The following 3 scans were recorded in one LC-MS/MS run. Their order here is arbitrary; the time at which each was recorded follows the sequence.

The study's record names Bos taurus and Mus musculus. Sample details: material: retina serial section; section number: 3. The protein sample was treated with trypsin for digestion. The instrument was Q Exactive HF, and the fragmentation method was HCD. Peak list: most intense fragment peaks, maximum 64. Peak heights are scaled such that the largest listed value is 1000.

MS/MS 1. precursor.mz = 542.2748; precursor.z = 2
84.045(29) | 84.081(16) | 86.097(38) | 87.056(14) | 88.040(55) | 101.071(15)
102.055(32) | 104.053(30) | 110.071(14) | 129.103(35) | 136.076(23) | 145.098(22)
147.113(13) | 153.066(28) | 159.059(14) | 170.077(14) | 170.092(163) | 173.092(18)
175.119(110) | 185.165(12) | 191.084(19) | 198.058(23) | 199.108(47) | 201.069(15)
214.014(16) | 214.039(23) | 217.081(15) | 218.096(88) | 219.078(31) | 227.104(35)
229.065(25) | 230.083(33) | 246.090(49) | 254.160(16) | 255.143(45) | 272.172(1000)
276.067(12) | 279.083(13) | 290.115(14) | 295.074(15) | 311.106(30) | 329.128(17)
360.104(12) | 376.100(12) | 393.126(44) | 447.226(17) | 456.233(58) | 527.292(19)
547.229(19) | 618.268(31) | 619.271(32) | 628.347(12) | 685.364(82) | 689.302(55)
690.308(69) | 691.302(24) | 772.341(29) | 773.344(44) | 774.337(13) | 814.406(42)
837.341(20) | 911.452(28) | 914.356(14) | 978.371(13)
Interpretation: ATPEGTGPTPR
Match confidence: 0.99
Ion assignments:
imm E-18	84.045
imm E	102.055
a2	145.098
b2	173.092
y1	175.119
internal TP	199.108
internal PE	227.104
y2-18	254.160
y2-17	255.143
y2	272.172
y9-18^2	447.226
y9^2	456.233
y5	527.292
y6	628.347
y7	685.364
y8	814.406
y9	911.452
Elution time: 22.9 minutes

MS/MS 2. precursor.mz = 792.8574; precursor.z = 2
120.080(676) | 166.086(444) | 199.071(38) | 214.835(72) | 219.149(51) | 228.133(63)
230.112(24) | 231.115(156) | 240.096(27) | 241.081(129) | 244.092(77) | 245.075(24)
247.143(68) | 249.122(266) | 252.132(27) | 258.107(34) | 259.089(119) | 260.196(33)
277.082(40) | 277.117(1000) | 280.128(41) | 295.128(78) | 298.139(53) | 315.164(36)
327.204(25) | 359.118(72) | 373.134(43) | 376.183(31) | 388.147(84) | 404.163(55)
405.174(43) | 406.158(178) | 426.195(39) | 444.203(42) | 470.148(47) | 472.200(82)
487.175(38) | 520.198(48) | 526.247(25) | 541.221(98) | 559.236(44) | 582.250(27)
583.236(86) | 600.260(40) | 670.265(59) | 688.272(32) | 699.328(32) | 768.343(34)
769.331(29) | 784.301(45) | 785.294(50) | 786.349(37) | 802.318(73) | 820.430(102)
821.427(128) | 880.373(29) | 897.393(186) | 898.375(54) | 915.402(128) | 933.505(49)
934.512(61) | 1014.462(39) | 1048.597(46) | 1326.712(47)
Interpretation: ESVQDENLVFEEF
Match confidence: 0.99
Ion assignments:
imm F	120.080
y1	166.086
b2-18	199.071
internal VF-28	219.149
internal VQ	228.133
internal QD	244.092
internal DE	245.075
internal VF	247.143
y2-18	277.117
y2	295.128
b3-18	298.139
internal SVQ	315.164
internal NLV	327.204
internal DEN	359.118
internal QDE	373.134
internal VFE	376.183
y3-18	406.158
b4-18	426.195
b4	444.203
internal VQDE	472.200
internal QDEN	487.175
b5-18	541.221
b5	559.236
b6-18	670.265
b6	688.272
b7-18	784.301
b7-17	785.294
b7	802.318
b8-18	897.393
b8-17	898.375
b8	915.402
b9	1014.462
Elution time: 89.4 minutes

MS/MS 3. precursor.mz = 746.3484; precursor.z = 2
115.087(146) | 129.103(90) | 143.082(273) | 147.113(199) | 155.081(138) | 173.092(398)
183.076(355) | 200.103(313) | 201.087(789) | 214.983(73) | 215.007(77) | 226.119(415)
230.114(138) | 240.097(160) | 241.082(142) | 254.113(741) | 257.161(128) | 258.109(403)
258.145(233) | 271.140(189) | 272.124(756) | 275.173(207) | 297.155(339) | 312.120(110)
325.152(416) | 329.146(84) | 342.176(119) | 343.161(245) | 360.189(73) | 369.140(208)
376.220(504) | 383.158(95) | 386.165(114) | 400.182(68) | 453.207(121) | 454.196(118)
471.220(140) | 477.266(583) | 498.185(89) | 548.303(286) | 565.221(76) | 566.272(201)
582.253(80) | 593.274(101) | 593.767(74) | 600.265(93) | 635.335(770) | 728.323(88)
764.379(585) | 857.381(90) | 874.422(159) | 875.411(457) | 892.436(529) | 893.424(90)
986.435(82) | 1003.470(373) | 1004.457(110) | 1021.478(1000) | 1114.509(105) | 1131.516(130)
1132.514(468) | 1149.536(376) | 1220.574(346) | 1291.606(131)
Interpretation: EAAAQQ[Deamidated]QESATTQK
Match confidence: 0.99
Ion assignments:
internal AA-28	115.087
y1-18	129.103
internal AA	143.082
y1	147.113
a2	173.092
b2-18	183.076
internal AQ	200.103
b2	201.087
internal TQ	230.114
b3-18	254.113
y2-18	257.161
internal QQ[Deamidated]	258.109
y2-17	258.145
internal AAQ	271.140
b3	272.124
y2	275.173
b4-18	325.152
internal AQQ[Deamidated]	329.146
internal AAAQ	342.176
b4	343.161
y3	376.220
internal QQ[Deamidated]Q	386.165
internal AAQQ[Deamidated]	400.182
b5-18	453.207
b5-17	454.196
b5	471.220
y4	477.266
y5	548.303
y10-18^2	566.272
b6-18	582.253
b6	600.265
y6	635.335
b7	728.323
y7	764.379
y8-18	874.422
y8-17	875.411
y8	892.436
y9-18	1003.470
y9-17	1004.457
y9	1021.478
y10-18	1131.516
y10-17	1132.514
y10	1149.536
y11	1220.574
y12	1291.606
Elution time: 18.0 minutes